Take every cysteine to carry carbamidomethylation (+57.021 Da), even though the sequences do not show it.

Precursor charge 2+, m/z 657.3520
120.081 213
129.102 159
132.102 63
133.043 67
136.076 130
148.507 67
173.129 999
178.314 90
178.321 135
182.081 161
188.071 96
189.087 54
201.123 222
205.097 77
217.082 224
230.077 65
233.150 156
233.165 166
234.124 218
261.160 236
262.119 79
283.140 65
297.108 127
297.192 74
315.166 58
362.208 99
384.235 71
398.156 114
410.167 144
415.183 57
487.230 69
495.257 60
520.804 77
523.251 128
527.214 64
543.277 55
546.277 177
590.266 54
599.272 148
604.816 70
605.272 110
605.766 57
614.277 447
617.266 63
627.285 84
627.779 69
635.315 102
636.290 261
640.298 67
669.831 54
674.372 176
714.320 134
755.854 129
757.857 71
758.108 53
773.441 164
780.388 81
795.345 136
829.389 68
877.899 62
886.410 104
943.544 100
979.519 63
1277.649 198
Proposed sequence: ESGPGLVKPSETL
Match confidence: confident, 99%
PTMs: none
Error: +1.5 ppm
Matched intensity: 18%
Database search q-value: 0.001
Measured neutral mass: 1312.689 Da
Termini: one end was not made by the enzyme
Order not shown by the fragments: E1-S2, G5-L6, P9-E11
Peak assignments: y1 (132.102), a2 (189.087), b2 (217.082), y2 (233.150), b5-H2O (410.167), y10++ (520.804), b6-H2O (523.251), y5 (546.277), y6 (674.372), y7 (773.441), y9 (943.544)

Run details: The sample material stems from Homo sapiens. Sample details: method: Orbitrap Fusion Lumos, chymotrypsin digest, EThcD. Proteins were digested with chymotrypsin. Fragmented using HCD.